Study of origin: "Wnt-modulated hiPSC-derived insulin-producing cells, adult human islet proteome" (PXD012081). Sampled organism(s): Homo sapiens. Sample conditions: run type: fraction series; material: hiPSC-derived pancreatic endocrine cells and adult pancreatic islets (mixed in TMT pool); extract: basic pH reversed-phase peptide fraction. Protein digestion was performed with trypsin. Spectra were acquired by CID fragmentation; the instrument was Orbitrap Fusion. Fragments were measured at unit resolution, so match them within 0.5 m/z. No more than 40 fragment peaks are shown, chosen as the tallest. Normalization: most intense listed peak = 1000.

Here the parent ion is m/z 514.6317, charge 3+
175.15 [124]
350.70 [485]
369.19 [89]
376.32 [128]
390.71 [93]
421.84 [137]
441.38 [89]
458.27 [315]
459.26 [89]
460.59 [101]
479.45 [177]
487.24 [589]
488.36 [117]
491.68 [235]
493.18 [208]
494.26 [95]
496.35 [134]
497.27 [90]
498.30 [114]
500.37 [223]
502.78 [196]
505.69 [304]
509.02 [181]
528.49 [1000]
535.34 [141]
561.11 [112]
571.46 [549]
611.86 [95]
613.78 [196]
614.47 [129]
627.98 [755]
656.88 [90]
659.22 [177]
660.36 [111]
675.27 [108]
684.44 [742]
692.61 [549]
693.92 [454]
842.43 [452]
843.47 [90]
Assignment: [TMT6plex]-QEGRPMVNLIR (99%)
Mods: a TMT 6/10/11-plex tag on the N-terminus
Theoretical neutral mass: 1540.8711 Da
Precursor mass error: +1.4 ppm
Intensity explained: 54%
Cleavages seen: 6 of 10
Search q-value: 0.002
Protein: Arylsulfatase K (ARSK, Q6UWY0)
Protein's organism: Homo sapiens
Measured neutral mass: 1540.873 Da
Fragment ions:
175.15 [124] <y1>
350.70 [485] <b4++>
369.19 [89] <unassigned>
376.32 [128] <unassigned>
390.71 [93] <unassigned>
421.84 [137] <y7++>
441.38 [89] <unassigned>
458.27 [315] <unassigned>
459.26 [89] <unassigned>
460.59 [101] <unassigned>
479.45 [177] <unassigned>
487.24 [589] <b2>
488.36 [117] <b2 M+1>
491.68 [235] <unassigned>
493.18 [208] <unassigned>
494.26 [95] <unassigned>
496.35 [134] <unassigned>
497.27 [90] <unassigned>
498.30 [114] <y4-NH3>
500.37 [223] <unassigned>
502.78 [196] <unassigned>
505.69 [304] <unassigned>
509.02 [181] <parent-H2O+++>
528.49 [1000] <y9++>
535.34 [141] <unassigned>
561.11 [112] <unassigned>
571.46 [549] <b8++>
611.86 [95] <unassigned>
613.78 [196] <unassigned>
614.47 [129] <y5>
627.98 [755] <b9++>
656.88 [90] <unassigned>
659.22 [177] <unassigned>
660.36 [111] <unassigned>
675.27 [108] <unassigned>
684.44 [742] <b10++>
692.61 [549] <unassigned>
693.92 [454] <unassigned>
842.43 [452] <y7>
843.47 [90] <y7 M+1>